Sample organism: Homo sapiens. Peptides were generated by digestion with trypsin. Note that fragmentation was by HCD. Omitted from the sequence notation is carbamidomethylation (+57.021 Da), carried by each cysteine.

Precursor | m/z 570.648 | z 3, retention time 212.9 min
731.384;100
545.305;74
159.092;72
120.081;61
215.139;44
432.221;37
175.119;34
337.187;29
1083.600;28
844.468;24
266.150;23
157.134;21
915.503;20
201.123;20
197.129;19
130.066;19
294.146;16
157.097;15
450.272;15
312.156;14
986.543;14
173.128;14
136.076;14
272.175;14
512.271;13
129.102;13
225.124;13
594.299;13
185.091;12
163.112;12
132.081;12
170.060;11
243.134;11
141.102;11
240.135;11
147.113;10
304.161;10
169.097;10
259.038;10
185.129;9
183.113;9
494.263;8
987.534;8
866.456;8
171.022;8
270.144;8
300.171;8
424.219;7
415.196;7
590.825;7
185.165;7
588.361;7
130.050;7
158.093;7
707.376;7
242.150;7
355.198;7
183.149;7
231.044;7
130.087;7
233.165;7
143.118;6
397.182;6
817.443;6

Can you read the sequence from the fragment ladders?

Neutral mass 1708.922 Da (precursor m/z 570.648, 3+).

y ladder as read from the C-terminus, with water plus a proton (19.018) as the base:
y1 175.119: +156.101 = R
y2 304.161: +129.042 = E
y3 432.221: +128.060 = Q
y4 545.305: +113.084 = L/I
y5 731.384: +186.079 = W
y6 844.468: +113.084 = L/I
y7 915.503: +71.035 = A
y8 986.543: +71.040 = A
y9 1083.600: +97.057 = P
Delta (MH+ - last y): 626.33 = residues left unassigned

The b ladder begins at 1.007 (a proton) and is read from the N-terminus:
b2 243.134: +242.127 = a mass that would fit E + L/I, or K + N
b(n) 866.456: +623.322 = residues left unassigned

Between the cleavages of b 243.134 and y 1083.600, by the precursor mass: 384.20 = residues left unassigned

Putting the steps together: [242.127 Da][384.20 Da]PAALWLQER. This is not a full sequence. Mass does not tell L from I, so L stands for either.

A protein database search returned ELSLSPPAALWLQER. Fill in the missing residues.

EL weighs 242.127, for the gap of 242.127.
SLSP weighs 384.201, for the gap of 384.20.
Whole peptide: calculated 1708.915 Da, measured 1708.922.

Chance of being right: 99%
Ion assignments: 175.119 = y1; 304.161 = y2; 432.221 = y3; 545.305 = y4; 731.384 = y5; 844.468 = y6; 915.503 = y7; 986.543 = y8; 1083.600 = y9; 590.825 = y10++; 243.134 = b2; 866.456 = b9; 158.093 = y1-NH3; 415.196 = y3-NH3; 225.124 = b2-H2O; 312.156 = b3-H2O; 512.271 = b5-H2O; 215.139 = a2; 141.102 = PA-CO internal; 157.097 = SP-CO internal; 157.134 = AL-CO internal; 169.097 = PA internal; 173.128 = LS-CO internal; 183.113 = LS-H2O internal; 185.091 = SP internal; 185.129 = AL internal; 201.123 = LS internal; 240.135 = PAA internal; 242.150 = LQ internal; 266.150 = PPA internal; 272.175 = LW-CO internal; 300.171 = LW internal; 337.187 = PPAA internal; 450.272 = PPAAL internal; 159.092 = Imm-W